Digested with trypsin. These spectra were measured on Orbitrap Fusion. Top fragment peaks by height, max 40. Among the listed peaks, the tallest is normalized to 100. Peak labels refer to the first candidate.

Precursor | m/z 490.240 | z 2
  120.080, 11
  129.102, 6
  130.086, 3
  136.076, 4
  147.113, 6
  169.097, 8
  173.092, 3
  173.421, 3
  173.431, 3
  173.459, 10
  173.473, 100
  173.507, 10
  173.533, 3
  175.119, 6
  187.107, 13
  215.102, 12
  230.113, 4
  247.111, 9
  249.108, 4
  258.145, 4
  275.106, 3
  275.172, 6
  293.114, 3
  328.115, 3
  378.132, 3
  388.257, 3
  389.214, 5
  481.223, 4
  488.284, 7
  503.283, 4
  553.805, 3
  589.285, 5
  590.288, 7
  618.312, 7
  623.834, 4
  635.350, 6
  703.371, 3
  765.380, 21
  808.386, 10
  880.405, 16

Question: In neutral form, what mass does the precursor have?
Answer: By the relation M = (m/z − 1.00728) × 2, M is 978.465 Da.

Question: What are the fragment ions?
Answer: y1 147.113 | y2 275.172 | y3 388.257 | y4 503.283 | y5 618.312 | y6 765.380 | y7 880.405 | b2 215.102 | y1-H2O 129.102 | y1-NH3 130.086 | y2-NH3 258.145 | a2 187.107 | int(DFD) 378.132 | imm. F 120.080

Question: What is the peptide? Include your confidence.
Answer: VDFDDIQK (99%)

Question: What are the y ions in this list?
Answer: y1, y2, y3, y4, y5, y6 and y7.

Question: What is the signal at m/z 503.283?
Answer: The signal at m/z 503.283 corresponds to y4, namely the last 4 residues (DIQK), charge 1+.